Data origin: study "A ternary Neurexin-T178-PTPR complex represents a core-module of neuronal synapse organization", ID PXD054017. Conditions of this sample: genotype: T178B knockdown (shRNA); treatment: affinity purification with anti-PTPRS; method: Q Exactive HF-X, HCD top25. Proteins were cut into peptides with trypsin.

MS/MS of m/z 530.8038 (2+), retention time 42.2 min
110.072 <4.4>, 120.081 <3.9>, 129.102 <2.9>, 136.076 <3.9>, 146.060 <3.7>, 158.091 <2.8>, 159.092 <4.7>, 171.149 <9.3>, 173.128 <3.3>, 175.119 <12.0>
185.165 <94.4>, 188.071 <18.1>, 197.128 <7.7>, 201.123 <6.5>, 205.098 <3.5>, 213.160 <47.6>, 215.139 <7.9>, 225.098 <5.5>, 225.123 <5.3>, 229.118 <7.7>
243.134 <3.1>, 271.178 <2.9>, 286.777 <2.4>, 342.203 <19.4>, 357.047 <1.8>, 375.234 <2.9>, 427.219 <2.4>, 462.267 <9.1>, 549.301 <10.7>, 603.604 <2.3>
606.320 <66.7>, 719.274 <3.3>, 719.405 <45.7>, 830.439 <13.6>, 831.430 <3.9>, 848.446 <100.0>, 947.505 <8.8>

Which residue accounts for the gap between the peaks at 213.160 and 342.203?
With a residue mass of 129.043, glutamate (E) matches the gap of 129.043.

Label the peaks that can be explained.
158.09 -> y1-NH3+ | 173.13 -> int SL-CO | 175.12 -> y1+ | 185.17 -> a2+ | 201.12 -> int SL | 213.16 -> b2+ | 215.14 -> int EL-CO | 225.12 -> int EL-H2O | 229.12 -> int VE | 243.13 -> int EL | 271.18 -> y2-NH3+ | 342.20 -> b3+ | 375.23 -> y3+ | 462.27 -> y4+ | 549.30 -> y5+ | 606.32 -> y6+ | 719.41 -> y7+ | 830.44 -> y8-H2O+ | 848.45 -> y8+ | 947.51 -> y9+

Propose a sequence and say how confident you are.
LVELGSSSLR 99%

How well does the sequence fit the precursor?
The computed m/z is 530.8035; the error is therefore +0.6 ppm.